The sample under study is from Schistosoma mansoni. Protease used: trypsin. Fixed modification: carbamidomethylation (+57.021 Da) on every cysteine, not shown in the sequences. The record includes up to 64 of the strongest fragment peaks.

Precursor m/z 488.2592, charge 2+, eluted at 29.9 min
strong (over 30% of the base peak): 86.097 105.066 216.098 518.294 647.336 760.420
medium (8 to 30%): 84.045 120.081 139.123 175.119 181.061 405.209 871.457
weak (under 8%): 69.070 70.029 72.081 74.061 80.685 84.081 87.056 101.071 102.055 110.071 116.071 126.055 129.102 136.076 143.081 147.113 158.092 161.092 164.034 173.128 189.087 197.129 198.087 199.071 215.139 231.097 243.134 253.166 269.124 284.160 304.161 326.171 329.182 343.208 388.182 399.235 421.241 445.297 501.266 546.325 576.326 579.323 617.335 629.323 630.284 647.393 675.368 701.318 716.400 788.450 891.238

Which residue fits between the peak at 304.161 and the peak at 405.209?
With a residue mass of 101.048, threonine (T) matches the gap of 101.048.

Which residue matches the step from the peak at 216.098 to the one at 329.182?
It works out to 113.084, which fits leucine or isoleucine (L/I) (residue mass 113.084).

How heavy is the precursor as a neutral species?
The neutral mass is 974.504 Da, from (m/z − 1.00728) × 2.

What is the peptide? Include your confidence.
SQLEITER (confidence 99%)

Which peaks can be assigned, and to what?
74.06 → imm. T
84.05 → imm. E-H2O
86.10 → imm. L/I
101.07 → imm. Q
102.06 → imm. E
158.09 → y1-NH3
175.12 → y1
197.13 → IT-H2O internal
198.09 → b2-H2O
199.07 → b2-NH3
215.14 → IT internal
216.10 → b2
231.10 → TE internal
243.13 → LE internal
304.16 → y2
329.18 → b3
388.18 → y3-NH3
405.21 → y3
501.27 → y4-NH3
518.29 → y4
629.32 → y5-H2O
647.34 → y5
760.42 → y6
871.46 → y7-NH3

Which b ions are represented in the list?
b2 and b3.

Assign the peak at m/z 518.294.
What appears at m/z 518.294 is y4, namely the last 4 residues (ITER), charge 1+.

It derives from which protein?
Paramyosin (A0A3Q0KEE5), residues 610 to 617.